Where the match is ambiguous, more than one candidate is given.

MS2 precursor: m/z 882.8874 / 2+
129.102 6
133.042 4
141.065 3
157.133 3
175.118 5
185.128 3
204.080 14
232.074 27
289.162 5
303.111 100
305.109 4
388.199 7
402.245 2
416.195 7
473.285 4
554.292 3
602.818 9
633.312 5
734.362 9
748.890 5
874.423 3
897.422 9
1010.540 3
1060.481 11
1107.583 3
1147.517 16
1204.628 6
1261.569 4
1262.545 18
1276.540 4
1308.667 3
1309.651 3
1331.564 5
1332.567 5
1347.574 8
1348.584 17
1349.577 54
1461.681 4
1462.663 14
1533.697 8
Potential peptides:
* C[+57.0215]AAISN[+0.9840]SYYTC[+57.0215]AINR 99%
Modified residues: carbamidomethylation on C1, deamidation on N6 and carbamidomethylation on C11; Error: -0.3 ppm; Matched intensity: 79%; From protein: Beta-ureidopropionase (100113520, A0A7M7G525); Location: 268-282; Protein's organism: Nasonia vitripennis; Stretches of unproven order: C1-A2
What each peak is:
129.102 6 ?
133.042 4 a1
141.065 3 ?
157.133 3 internal AI-28
175.118 5 y1
185.128 3 internal AI
204.080 14 a2
232.074 27 b2
289.162 5 y2
303.111 100 b3
305.109 4 ?
388.199 7 a4
402.245 2 y3
416.195 7 b4
473.285 4 y4
554.292 3 ?
602.818 9 ?
633.312 5 y5
734.362 9 y6
748.890 5 ?
874.423 3 ?
897.422 9 y7
1010.540 3 ?
1060.481 11 y8
1107.583 3 ?
1147.517 16 y9
1204.628 6 ?
1261.569 4 ?
1262.545 18 y10
1276.540 4 ?
1308.667 3 ?
1309.651 3 ?
1331.564 5 y11-18
1332.567 5 y11-18 13C
1347.574 8 ?
1348.584 17 ?
1349.577 54 y11
1461.681 4 ?
1462.663 14 y12
1533.697 8 y13

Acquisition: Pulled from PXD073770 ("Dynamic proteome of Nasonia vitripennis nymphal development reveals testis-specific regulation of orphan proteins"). Sample from Nasonia vitripennis. Digestion of the proteins employed trypsin. Instrument for these spectra: Q Exactive HF.